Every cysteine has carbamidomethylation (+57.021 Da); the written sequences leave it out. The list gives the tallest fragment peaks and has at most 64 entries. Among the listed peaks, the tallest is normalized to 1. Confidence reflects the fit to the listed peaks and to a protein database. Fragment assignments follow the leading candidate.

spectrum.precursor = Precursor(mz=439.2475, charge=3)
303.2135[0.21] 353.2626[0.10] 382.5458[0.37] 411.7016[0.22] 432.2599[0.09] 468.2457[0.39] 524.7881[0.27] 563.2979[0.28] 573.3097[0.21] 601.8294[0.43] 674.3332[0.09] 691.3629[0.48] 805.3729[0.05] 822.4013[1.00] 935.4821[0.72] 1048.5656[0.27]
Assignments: 303.2135 is y2 +KR, 432.2599 is y3 +E, 563.2979 is y4 +M, 691.3629 is y5 +Q, 822.4013 is y6 +M, 411.7016 is y6(2+), 935.4821 is y7 +L, 468.2457 is y7(2+), 1048.5656 is y8 +L, 524.7881 is y8(2+), 573.3097 is y9(2+) +P, 382.5458 is y9(3+), 601.8294 is y10(2+) +G, 674.3332 is y5-17, 805.3729 is y6-17
Best match: IGPLLMQMEKR
Confidence in the match: high
Elemental formula: C57H102N16O15S2 | Explained intensity: 98% | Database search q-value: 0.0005 | Measured neutral mass: 1314.721 Da | Order not fixed by the main ion series: K10-R11

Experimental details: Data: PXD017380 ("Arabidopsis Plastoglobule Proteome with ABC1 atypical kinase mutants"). The sample analysed here came from Arabidopsis thaliana. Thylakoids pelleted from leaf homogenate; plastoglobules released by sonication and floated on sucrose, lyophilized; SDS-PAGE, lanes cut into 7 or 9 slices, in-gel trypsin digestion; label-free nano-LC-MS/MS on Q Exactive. Conditions of this sample: strain: Col-0; time: 2.5 weeks growth; medium: soil, 16 hour photoperiod. The enzyme used for digestion was trypsin. Mass spectrometer: Q Exactive.